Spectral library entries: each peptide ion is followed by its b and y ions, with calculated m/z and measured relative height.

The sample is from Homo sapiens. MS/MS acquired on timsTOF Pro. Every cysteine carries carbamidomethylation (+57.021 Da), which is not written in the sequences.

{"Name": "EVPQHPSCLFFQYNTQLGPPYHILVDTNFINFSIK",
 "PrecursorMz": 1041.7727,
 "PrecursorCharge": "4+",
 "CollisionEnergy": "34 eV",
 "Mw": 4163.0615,
 "m_z": [608.340,735.845,817.377,935.404,1009.541,1038.052,1074.004],
 "ab": [100,83,53,35,54,69,62],
 "ion": ["y5","b12(2+)","b13(2+)","b8","y17(2+)","y18(2+)","b18(2+)"]}

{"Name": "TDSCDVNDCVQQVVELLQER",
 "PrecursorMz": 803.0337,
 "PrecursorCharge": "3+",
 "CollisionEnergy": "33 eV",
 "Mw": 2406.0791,
 "m_z": [304.114,304.162,432.220,464.145,545.304,557.317,579.172,621.346,678.240,787.431,792.283,886.499,907.310,985.568,1052.494,1067.340,1166.409,1294.467,1422.526],
 "ab": [50,100,59,26,44,8,49,55,64,46,19,56,52,25,44,41,35,17,59],
 "ion": ["b3","y2","y3","b4","y4","y9(2+)","b5","y10(2+)","b6","y6","b7","y7","b8","y8","y17(2+)","b9","b10","b11","b12"]}

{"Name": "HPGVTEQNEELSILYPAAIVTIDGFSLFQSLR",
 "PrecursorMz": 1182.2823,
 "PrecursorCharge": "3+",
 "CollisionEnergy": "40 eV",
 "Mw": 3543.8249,
 "m_z": [375.235,492.257,503.294,617.789,650.362,661.305,717.847,741.901,763.446,774.389,850.478,855.920,918.007,975.484,997.547,1032.026,1054.568,1056.080,1081.560,1156.138,1169.595,1188.626,1274.650,1547.770],
 "ab": [35,37,34,49,42,33,37,32,42,48,26,100,39,17,26,32,23,32,25,12,30,5,33,11],
 "ion": ["y3","b5","y4","b11(2+)","y5","b12(2+)","b13(2+)","y13(2+)","y6","b14(2+)","y7","b15(2+)","y17(2+)","b18(2+)","y8","b19(2+)","y9","y19(2+)","b20(2+)","y21(2+)","y10","b22(2+)","b24(2+)","b14"]}